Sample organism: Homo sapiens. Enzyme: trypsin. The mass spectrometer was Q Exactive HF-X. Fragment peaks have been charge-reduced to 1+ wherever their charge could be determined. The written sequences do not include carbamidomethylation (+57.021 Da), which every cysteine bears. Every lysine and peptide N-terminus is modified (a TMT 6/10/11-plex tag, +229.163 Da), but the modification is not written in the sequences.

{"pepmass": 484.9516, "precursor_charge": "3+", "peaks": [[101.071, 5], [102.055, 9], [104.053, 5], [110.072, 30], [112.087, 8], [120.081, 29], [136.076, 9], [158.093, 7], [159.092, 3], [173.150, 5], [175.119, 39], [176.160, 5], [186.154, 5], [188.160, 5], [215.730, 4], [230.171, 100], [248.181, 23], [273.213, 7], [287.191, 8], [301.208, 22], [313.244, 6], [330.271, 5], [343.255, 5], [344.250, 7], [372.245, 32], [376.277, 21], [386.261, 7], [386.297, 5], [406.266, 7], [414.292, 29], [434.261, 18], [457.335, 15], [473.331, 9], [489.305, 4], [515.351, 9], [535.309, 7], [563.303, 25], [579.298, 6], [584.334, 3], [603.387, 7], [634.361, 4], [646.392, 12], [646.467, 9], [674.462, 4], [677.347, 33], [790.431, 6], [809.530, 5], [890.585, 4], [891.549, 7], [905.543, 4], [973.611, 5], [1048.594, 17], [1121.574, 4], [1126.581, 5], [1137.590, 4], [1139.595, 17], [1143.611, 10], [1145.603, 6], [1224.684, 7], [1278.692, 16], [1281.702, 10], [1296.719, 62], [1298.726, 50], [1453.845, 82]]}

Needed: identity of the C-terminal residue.
R, arginine.

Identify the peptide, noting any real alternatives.
GFENIMKR
Reliability: near certain, 99%
Competing matches: none

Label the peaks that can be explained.
175.119 (y(1)) | 287.191 (b(1)) | 434.261 (b(2)) | 563.303 (b(3)) | 677.347 (b(4)) | 790.431 (b(5)) | 158.093 (y(1)-17) | 515.351 (y(2)-17) | 646.392 (y(3)-17) | 406.266 (a(2)) | 535.309 (a(3)) | 102.055 (E immonium) | 104.053 (M immonium) | 112.087 (R-17 immonium) | 120.081 (F immonium) | 230.171 (tag ion)

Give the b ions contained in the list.
b1, b2, b3, b4 and b5.

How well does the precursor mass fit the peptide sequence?
The calculated m/z equals 484.9514; accordingly, the error equals +0.4 ppm.

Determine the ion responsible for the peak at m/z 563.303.
The signal at m/z 563.303 corresponds to b(3), namely the first 3 residues (GFE), charge 1+.